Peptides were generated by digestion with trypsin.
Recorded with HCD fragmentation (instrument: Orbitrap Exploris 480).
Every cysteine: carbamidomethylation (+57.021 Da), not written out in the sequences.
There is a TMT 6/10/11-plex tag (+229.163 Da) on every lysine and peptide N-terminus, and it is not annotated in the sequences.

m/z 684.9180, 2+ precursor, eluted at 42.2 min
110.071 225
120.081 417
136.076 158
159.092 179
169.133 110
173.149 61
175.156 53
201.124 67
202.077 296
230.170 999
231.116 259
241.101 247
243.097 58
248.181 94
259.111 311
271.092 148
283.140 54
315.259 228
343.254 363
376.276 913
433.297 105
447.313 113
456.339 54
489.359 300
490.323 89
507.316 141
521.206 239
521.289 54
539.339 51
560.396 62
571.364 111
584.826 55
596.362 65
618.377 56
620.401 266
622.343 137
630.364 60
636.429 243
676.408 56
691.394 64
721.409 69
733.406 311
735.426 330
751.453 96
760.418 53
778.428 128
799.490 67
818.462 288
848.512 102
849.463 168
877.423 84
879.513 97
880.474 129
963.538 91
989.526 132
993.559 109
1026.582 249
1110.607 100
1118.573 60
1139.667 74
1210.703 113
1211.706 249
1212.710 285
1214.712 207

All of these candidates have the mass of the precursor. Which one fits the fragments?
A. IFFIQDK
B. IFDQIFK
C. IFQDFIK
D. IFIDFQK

Candidate C, IFQDFIK. Matched fragment ions of the b and y series: 6 for A, 8 for B, 12 for C and 6 for D.

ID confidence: confident, 99%
Peaks accounted for: 230.170: whole tag; 376.276: y1; 120.081: F immonium; 343.254: b1; 733.406: b4; 489.359: y2; 1026.582: y6; 636.429: y3; 315.259: a1; 880.474: b5; 993.559: b6; 879.513: y5; 751.453: y4; 490.323: b2; 676.408: prec-NH3(2+); 618.377: b3